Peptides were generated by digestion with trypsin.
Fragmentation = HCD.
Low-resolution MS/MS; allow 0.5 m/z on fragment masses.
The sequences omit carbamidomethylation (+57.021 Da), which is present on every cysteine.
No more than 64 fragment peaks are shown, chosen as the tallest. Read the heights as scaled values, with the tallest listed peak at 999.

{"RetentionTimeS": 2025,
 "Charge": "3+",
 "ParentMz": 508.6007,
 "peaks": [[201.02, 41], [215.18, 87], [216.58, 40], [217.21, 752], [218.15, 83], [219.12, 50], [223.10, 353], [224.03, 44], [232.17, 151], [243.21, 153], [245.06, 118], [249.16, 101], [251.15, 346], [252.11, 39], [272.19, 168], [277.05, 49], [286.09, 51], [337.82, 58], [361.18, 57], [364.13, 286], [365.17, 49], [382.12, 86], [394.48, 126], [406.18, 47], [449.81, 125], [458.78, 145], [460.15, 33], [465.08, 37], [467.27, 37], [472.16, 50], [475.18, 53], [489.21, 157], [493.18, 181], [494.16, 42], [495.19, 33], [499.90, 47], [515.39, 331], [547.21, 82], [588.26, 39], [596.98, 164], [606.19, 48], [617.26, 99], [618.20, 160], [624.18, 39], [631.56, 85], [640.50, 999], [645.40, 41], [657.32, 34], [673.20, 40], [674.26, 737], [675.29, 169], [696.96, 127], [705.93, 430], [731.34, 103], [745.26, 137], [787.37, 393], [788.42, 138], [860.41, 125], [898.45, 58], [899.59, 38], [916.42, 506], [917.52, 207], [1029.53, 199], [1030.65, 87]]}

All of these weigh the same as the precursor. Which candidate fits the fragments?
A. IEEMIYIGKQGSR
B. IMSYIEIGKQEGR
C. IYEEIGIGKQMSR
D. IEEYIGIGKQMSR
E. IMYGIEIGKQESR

Option B, IMSYIEIGKQEGR. Number of matched b and y ions: 6 for A, 17 for B, 7 for C, 5 for D and 6 for E.

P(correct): 0.99
Fragment assignments: 217.21 (a2), 232.17 (y2), 245.06 (b2), 361.18 (y3), 394.48 (y7²⁺), 449.81 (y8-H2O²⁺), 458.78 (y8²⁺), 472.16 (y4-NH3), 489.21 (y4), 495.19 (b4), 515.39 (y9²⁺), 596.98 (y10²⁺), 617.26 (y5), 640.50 (y11²⁺), 657.32 (y6-NH3), 674.26 (y6), 696.96 (y12-H2O²⁺), 705.93 (y12²⁺), 787.37 (y7), 788.42 (y7 isotope), 898.45 (y8-H2O), 899.59 (y8-H2O isotope), 916.42 (y8), 917.52 (y8 isotope), 1029.53 (y9), 1030.65 (y9 isotope)